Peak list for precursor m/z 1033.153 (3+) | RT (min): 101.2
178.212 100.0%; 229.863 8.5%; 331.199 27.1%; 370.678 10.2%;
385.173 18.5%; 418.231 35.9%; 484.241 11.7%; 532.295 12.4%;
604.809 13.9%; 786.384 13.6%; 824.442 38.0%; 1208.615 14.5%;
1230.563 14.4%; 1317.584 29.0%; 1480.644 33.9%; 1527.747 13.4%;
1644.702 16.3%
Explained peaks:
331.199,y3
418.231,y4
1230.563,y10
1317.584,y11
1480.644,y12
824.442,b7
1208.615,b11
604.809,b11²⁺
385.173,int(PTGE)
484.241,int(PTGEV)
Candidate: HKPFSQVPTGEVFYYSC(+57.02)EYNFVSPSK
P(correct): 90%
Monoisotopic mass: 3096.4328 Da
Matched intensity: 58%
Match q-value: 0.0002
Stretches of unproven order: H1-V7, P8-E11, V12-Y14, C17-V22, P24-K26

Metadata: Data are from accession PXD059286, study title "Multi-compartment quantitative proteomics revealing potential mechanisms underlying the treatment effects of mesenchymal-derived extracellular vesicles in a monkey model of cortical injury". Material from Macaca mulatta was analysed. Experimental condition: material: depleted plasma; health: cortical injury of primary motor cortex; time: 14 days after injury (before second infusion). The digestion used trypsin. Acquisition details: instrument Orbitrap Fusion Lumos, fragmentation HCD.